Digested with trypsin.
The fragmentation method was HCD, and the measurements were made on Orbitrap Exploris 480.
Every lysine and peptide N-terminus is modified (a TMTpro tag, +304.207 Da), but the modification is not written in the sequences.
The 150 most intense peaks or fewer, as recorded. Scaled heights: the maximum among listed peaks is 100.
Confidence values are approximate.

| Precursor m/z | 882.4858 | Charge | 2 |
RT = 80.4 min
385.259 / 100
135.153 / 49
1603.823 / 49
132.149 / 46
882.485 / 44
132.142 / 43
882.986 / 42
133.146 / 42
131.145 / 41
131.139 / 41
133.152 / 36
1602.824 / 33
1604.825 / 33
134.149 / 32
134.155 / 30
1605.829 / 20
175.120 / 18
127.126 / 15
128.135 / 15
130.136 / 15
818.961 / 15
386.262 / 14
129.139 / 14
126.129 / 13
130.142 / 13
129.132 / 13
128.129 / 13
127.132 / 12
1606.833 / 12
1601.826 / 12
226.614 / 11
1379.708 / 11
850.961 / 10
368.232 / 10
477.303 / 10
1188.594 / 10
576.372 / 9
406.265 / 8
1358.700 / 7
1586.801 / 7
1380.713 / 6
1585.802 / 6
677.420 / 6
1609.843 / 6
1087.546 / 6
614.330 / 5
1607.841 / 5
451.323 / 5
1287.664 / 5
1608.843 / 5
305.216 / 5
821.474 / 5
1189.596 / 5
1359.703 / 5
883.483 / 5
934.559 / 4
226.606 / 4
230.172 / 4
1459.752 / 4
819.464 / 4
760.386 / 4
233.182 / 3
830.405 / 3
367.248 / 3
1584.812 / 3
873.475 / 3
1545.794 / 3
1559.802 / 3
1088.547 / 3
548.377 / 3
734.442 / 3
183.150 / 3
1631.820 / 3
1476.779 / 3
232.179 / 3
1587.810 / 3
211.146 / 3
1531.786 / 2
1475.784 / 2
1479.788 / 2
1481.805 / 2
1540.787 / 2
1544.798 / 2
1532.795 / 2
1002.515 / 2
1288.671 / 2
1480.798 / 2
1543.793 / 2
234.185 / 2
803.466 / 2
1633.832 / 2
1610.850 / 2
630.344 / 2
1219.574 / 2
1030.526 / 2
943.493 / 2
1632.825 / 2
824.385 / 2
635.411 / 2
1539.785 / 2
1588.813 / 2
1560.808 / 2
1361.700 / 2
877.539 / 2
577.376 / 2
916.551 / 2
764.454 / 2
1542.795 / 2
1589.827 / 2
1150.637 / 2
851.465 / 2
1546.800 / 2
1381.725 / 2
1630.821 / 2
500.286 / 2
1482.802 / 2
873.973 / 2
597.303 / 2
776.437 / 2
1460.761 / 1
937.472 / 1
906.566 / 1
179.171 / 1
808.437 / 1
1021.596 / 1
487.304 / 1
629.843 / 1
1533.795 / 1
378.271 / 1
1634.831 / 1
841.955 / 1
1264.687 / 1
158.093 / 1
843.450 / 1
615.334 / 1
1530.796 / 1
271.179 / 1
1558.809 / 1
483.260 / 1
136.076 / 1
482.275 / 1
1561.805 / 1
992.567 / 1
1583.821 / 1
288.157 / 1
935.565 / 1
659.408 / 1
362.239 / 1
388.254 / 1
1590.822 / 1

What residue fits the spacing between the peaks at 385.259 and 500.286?
The difference is 115.027, which corresponds to aspartate (D), residue mass 115.027.

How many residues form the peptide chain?
14 residues in total.

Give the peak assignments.
175.120 is y1 +R, 385.259 is y3 +PL, 500.286 is y4 +D, 614.330 is y5 +N, 830.405 is y7 +SE, 943.493 is y8 +L, 1030.526 is y9 +S, 1087.546 is y10 +G, 1188.594 is y11 +T, 1287.664 is y12 +V, 1358.700 is y13 +A, 406.265 is b1 +T, 477.303 is b2 +A, 576.372 is b3 +V, 677.420 is b4 +T, 734.442 is b5 +G, 821.474 is b6 +S, 934.559 is b7 +L, 1021.596 is b8 +S, 1150.637 is b9 +E, 1264.687 is b10 +N, 1379.708 is b11 +D, 158.093 is y1-NH3, 271.179 is y2-NH3, 367.248 is y3-H2O, 368.232 is y3-NH3, 482.275 is y4-H2O, 483.260 is y4-NH3, 597.303 is y5-NH3, 659.408 is b4-H2O, 803.466 is b6-H2O, 916.551 is b7-H2O, 1361.700 is b11-H2O, 378.271 is a1, 548.377 is a3, 906.566 is a7, 873.475 is prec-H2O++, 882.485 is prec++, 183.150 is int PL-CO, 211.146 is int PL, 288.157 is int SLS, 305.216 is whole tag, 126.129 is reporter, 127.126 is reporter, 127.132 is reporter, 128.129 is reporter, 128.135 is reporter, 129.132 is reporter, 129.139 is reporter, 130.136 is reporter, 130.142 is reporter, 131.139 is reporter, 131.145 is reporter, 132.142 is reporter, 132.149 is reporter, 133.146 is reporter, 133.152 is reporter, 134.149 is reporter, 134.155 is reporter, 135.153 is reporter, 386.262 is y3 13C, 577.376 is b3 13C, 615.334 is y5 13C, 873.973 is prec-H2O++ 13C, 882.986 is prec++ 13C, 883.483 is prec++ 13C2, 935.565 is b7 13C, 1088.547 is y10 13C, 1189.596 is y11 13C, 1288.671 is y12 13C, 1359.703 is y13 13C, 1380.713 is b11 13C, 1381.725 is b11 13C2

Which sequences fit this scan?
TAVTGSLSENDPLR
Est. probability: 99%